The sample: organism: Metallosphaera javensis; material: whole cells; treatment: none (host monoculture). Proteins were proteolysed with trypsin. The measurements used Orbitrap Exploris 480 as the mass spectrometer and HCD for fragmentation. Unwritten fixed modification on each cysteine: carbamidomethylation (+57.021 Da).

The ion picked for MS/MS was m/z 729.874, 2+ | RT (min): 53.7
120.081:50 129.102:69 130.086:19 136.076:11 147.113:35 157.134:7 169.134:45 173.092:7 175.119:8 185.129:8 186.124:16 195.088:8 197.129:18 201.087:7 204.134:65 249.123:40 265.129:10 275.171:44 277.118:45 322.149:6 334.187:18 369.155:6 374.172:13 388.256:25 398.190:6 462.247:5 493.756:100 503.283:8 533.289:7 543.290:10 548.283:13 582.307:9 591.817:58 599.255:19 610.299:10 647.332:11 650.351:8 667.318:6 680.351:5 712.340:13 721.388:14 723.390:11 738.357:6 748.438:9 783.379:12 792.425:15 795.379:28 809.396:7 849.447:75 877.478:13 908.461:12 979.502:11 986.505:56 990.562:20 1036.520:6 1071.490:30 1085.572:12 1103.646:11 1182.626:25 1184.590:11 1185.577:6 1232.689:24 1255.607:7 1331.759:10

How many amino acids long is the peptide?
It contains 14 residues.

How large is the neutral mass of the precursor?
1457.733 Da; that is (m/z − 1.00728) times 2.

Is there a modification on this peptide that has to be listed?
No modifications to list.

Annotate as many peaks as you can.
147.113 y1 +K | 204.134 y2 +G | 275.171 y3 +A | 388.256 y4 +I | 503.283 y5 +D | 650.351 y6 +F | 721.388 y7 +A | 792.425 y8 +A | 849.447 y9 +G | 986.505 y10 +H | 493.756 y10^2 | 1085.572 y11 +V | 543.290 y11^2 | 1182.626 y12 +P | 591.817 y12^2 | 277.118 b2 +FE | 374.172 b3 +P | 610.299 b5 +VH | 667.318 b6 +G | 738.357 b7 +A | 809.396 b8 +A | 1071.490 b10 +FD | 1255.607 b12 +IA | 129.102 y1-H2O | 130.086 y1-NH3 | 186.124 y2-H2O | 647.332 y13-H2O^2 | 249.123 a2 | 582.307 a5 | 157.134 internal IA-CO | 169.134 internal PV-CO | 185.129 internal IA | 195.088 internal HG | 197.129 internal PV | 334.187 internal PVH | 462.247 internal PVHGA | 120.081 immonium F

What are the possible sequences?
FEPVHGAAFDIAGK
Confidence: high, 99%

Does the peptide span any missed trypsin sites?
No, none.

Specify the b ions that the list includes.
b2, b3, b5, b6, b7, b8, b10 and b12.

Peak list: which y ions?
y1, y2, y3, y4, y5, y6, y7, y8, y9, y10, y11 and y12.